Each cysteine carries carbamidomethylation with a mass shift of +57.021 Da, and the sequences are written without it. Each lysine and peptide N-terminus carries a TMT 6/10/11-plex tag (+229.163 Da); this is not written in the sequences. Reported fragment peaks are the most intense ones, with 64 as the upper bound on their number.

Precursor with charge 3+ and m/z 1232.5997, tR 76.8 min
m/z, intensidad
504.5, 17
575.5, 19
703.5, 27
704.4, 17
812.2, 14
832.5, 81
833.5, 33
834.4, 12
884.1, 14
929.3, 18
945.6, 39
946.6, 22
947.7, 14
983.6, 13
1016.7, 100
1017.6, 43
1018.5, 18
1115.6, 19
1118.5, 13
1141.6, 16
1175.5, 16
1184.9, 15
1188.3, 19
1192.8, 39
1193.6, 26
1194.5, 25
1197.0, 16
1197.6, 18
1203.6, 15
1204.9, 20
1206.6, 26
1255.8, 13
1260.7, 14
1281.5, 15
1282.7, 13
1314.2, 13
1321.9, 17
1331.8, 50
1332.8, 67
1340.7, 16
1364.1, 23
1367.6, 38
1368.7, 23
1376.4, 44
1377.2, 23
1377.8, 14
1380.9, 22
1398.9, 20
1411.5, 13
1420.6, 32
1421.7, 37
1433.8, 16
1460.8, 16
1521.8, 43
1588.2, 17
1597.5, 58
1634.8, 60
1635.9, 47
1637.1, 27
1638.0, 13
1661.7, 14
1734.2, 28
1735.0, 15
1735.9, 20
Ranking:
* GSNSGMDSNIDLTIVEDEEEESVALEQAQK (prob. 0.99)
Chemical formula: C147[13C]8H253N37[15N]2O62S; Mass error: -0.0 ppm; Source protein: Caveolae-associated protein 2 (CAVIN2, O95810); Location: 363-392; Measured neutral mass: 3694.777 Da; Order not shown by the fragments: G1-L12, V15-E19, E21-S22, Q29-K30
Explained peaks:
m/z 504.5: y2
m/z 575.5: y3
m/z 703.5: y4
m/z 832.5: y5
m/z 833.5: y5 isotope
m/z 945.6: y6
m/z 946.6: y6 isotope
m/z 1016.7: y7
m/z 1017.6: y7 isotope
m/z 1115.6: y8
m/z 1118.5: b19++
m/z 1175.5: b10-NH3
m/z 1331.8: y10
m/z 1340.7: b23++
m/z 1376.4: b24++
m/z 1420.6: b12
m/z 1460.8: y11
m/z 1521.8: b13
m/z 1634.8: b14
m/z 1635.9: b14 isotope

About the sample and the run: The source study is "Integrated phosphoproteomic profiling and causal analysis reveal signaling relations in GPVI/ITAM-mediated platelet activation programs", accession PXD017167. Origin (species): Homo sapiens. The study maps phosphorylation signaling events during GPVI/ITAM-mediated stimulation of human platelets using a TMT-based phosphoproteomics workflow with causal inference analysis. Washed platelets from healthy donors were stimulated with the GPVI agonist CRP-XL under two conditions (with or without secondary-mediator inhibitors, both with Integrilin), and the multiplexed samples were enriched for phosphotyrosine peptides and then for phosphopeptides with TiO2. Conditions of this sample: material: washed platelets; clinical group: healthy; extract: phosphotyrosine immunoaffinity enriched peptides. Proteolysis: trypsin. Spectra were acquired by CID fragmentation. MS2 resolution: low (0.5 m/z tolerance).